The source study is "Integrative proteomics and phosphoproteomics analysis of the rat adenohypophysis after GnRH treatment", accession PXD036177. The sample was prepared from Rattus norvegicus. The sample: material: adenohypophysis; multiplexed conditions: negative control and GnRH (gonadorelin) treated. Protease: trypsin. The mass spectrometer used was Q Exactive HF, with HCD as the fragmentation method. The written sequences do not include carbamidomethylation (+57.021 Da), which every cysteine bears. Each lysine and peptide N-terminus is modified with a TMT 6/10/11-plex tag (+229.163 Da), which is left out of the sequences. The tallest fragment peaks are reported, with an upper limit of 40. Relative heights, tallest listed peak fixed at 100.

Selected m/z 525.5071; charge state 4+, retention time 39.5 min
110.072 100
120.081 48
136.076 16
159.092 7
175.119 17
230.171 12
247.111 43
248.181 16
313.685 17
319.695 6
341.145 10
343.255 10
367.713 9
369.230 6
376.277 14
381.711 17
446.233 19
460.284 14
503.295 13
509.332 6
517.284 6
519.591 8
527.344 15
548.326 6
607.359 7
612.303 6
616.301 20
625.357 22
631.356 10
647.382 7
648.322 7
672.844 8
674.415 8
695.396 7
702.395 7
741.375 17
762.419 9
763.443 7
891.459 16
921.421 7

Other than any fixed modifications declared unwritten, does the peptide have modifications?
No, none to report.

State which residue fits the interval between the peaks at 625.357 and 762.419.
The gap equals 137.062 and corresponds to histidine (H), which has a residue mass of 137.059.

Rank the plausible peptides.
FFTHEPQDIHHFSPM - 99%

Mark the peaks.
ion	m/z
imm(H)	110.07
imm(F)	120.08
intact tag	230.17
y2	247.11
PQD internal	341.15
b4 2+	381.71
b5 2+	446.23
b8 2+	616.30
b3	625.36
b9 2+	672.84
b10 2+	741.38
b4	762.42
b5	891.46

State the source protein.
Clusterin (Clu, P05371), residues 194 to 208 (not unique: other genes encoding it, 1).

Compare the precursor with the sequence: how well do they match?
Calculation gives m/z 525.5056, hence an error of +2.8 ppm.